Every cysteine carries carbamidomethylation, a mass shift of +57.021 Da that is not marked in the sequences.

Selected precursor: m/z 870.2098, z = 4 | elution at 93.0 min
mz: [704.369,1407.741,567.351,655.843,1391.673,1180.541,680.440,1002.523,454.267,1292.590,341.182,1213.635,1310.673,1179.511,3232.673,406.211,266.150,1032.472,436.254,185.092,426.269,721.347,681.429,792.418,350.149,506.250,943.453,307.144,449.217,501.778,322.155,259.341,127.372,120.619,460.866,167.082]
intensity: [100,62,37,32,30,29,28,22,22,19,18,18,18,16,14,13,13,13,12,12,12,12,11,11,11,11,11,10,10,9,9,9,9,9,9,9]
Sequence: WYVTGPGGVDM(ox)LVPSVGLIIPPPNPLAVDLSCK, highly likely
Mods: oxidation on M11
Molecular formula: C160H253N37O45S2
Share of listed intensity explained: 72%
Cleavages seen: 12 of 32
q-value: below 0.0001
Source protein: Desmoplakin (DSP, P15924)
Organism: Homo sapiens
Precursor neutral mass: 3476.810 Da
Residues the ladder does not order: W1-Y2, T4-D10, P14-I20, P23-N24, P25-A27, V28-S31, C32-K33
Annotation:
167.082 internal-PS-H2O
185.092 internal-PS
307.144 y2
322.155 a2
341.182 internal-PSVG
350.149 b2
406.211 internal-PPPN
449.217 b3
454.267 internal-PSVGL
567.351 internal-PSVGLI
655.843 y12 2+
704.369 y13 2+
721.347 y6
1002.523 y9
1032.472 b10
1179.511 b11
1213.635 y11
1292.590 b12
1310.673 y12
1391.673 b13
1407.741 y13

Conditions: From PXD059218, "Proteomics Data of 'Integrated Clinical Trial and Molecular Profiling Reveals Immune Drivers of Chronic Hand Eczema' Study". The origin of the sample is Homo sapiens. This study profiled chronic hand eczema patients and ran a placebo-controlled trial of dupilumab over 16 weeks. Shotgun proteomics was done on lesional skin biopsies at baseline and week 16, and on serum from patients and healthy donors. Experimental condition: material: skin. The digestion used trypsin. Precursors were fragmented using HCD; instrument: Orbitrap Exploris 480.